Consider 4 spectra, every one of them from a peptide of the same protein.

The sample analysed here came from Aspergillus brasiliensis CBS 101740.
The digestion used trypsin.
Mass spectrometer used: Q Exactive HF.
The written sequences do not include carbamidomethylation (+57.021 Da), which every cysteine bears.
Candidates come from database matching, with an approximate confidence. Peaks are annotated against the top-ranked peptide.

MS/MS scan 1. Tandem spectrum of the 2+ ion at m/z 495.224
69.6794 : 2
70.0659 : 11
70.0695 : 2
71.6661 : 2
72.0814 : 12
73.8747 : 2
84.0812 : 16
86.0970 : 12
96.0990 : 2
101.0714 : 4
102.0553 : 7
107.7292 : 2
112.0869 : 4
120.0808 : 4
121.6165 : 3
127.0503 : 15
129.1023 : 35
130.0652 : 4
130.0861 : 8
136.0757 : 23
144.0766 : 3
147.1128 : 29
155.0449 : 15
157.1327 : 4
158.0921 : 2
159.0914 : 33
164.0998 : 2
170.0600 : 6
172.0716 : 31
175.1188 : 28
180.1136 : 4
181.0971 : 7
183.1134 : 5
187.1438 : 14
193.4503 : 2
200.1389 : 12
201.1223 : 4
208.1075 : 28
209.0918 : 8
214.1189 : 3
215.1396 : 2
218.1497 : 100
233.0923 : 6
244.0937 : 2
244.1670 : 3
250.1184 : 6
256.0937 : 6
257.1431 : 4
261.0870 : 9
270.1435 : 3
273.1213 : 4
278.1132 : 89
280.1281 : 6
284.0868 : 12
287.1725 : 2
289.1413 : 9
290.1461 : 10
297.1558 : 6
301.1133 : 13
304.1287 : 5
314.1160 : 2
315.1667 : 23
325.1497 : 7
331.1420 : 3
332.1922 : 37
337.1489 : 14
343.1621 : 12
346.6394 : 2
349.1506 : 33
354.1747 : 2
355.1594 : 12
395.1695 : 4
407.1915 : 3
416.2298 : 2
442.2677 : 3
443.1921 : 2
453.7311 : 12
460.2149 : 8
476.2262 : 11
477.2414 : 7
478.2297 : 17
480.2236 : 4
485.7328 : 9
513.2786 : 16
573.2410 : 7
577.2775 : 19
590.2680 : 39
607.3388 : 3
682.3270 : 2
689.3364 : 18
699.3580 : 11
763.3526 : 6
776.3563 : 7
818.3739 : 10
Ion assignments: 72.0814 imm(V), 102.0553 imm(E), 112.0869 imm(R-NH3), 144.0766 a2, 155.0449 b2-NH3, 158.0921 y1-NH3, 159.0914 imm(W), 172.0716 b2, 175.1188 y1, 273.1213 a3, 284.0868 b3-NH3, 290.1461 y2, 301.1133 b3, 325.1497 int. NEV-H2O, 343.1621 int. NEV, 476.2262 y3, 573.2410 y4-NH3, 590.2680 y4, 689.3364 y5, 818.3739 y6
Best candidate: GNEVNWDR
Probability correct: 0.99

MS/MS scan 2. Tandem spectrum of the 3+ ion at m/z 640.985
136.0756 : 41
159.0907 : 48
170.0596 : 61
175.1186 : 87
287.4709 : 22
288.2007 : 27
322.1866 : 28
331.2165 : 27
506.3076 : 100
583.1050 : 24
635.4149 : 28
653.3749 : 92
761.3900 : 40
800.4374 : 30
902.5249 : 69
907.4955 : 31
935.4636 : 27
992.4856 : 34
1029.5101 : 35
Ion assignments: 175.1186 y1, 322.1866 y2, 506.3076 y4, 653.3749 y5, 761.3900 b6, 800.4374 y6, 1029.5101 y8
Best candidate: KRFEAEMDNFFALFR
Probability correct: 0.99

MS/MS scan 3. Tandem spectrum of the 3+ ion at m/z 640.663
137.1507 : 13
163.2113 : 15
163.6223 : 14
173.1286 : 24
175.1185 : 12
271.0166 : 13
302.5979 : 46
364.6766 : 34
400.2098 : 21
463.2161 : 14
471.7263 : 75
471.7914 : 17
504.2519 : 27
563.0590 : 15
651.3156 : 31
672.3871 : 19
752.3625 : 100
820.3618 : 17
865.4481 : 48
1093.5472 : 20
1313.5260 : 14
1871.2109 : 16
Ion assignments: 175.1185 y1, 364.6766 b6++, 463.2161 b8-NH3++, 471.7263 b8++, 504.2519 y4, 651.3156 y5, 752.3625 y6, 865.4481 y7, 1093.5472 y9
Best candidate: KYQGHNVDIITFNQSR
Probability correct: 0.99

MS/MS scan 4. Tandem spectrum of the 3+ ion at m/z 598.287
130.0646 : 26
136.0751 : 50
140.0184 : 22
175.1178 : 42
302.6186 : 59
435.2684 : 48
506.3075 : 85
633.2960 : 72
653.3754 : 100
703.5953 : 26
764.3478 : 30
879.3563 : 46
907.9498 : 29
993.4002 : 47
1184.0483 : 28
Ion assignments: 175.1178 y1, 435.2684 y3, 506.3075 y4, 633.2960 b5, 653.3754 y5, 764.3478 b6, 879.3563 b7, 993.4002 b8
Best candidate: RFEAEMDNFFALFR
Probability correct: 0.99

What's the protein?
UTP--glucose-1-phosphate uridylyltransferase (ASPBRDRAFT_59659, A0A1L9U4G0).

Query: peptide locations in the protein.
KRFEAEMDNFFALFR (66-80), RFEAEMDNFFALFR (67-80), GNEVNWDR (89-96), KYQGHNVDIITFNQSR (192-207).

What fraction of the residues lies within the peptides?
7% of the sequence (39 out of 521 residues).